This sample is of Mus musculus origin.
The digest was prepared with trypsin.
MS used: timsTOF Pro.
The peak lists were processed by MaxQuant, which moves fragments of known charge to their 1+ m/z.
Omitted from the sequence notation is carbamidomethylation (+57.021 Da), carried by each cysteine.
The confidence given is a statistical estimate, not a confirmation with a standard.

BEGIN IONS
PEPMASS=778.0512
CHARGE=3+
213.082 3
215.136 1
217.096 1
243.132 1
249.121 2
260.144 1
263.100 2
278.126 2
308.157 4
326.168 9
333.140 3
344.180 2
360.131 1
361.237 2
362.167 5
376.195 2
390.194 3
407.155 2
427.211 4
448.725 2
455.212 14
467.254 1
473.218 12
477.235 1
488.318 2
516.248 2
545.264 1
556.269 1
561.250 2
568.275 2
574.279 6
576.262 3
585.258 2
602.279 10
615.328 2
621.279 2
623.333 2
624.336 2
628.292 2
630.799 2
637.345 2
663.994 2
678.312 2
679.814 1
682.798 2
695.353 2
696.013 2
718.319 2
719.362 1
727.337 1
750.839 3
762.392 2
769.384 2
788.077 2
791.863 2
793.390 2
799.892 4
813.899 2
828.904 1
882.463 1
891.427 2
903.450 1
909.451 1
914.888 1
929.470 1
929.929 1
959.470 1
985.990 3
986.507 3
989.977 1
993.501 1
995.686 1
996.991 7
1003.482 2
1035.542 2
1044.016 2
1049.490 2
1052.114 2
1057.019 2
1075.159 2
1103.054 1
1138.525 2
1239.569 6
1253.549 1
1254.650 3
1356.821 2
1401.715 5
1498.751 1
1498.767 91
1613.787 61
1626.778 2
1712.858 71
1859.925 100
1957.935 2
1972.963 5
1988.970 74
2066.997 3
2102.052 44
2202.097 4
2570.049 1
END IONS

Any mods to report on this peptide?
Modifications to report: none.

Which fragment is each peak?
1859.925 is y15; 1498.767 is y12; 1988.970 is y16; 1712.858 is y14; 1613.787 is y13; 2102.052 is y17; 455.212 is b4-H2O; 473.218 is b4; 602.279 is b5-H2O; 326.168 is b3-H2O; 1401.715 is y11; 362.167 is int(FVD); 1254.650 is y10; 985.990 is y16-H2O++; 623.333 is y5; 344.180 is b3; 263.100 is int(FD); 215.136 is int(TL); 477.235 is int(FDTL); 719.362 is b6; 243.132 is int(LE)

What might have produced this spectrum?
ETLEFVDPFRPYQSFDTLK
Confidence: 0.99

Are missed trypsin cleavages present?
None present.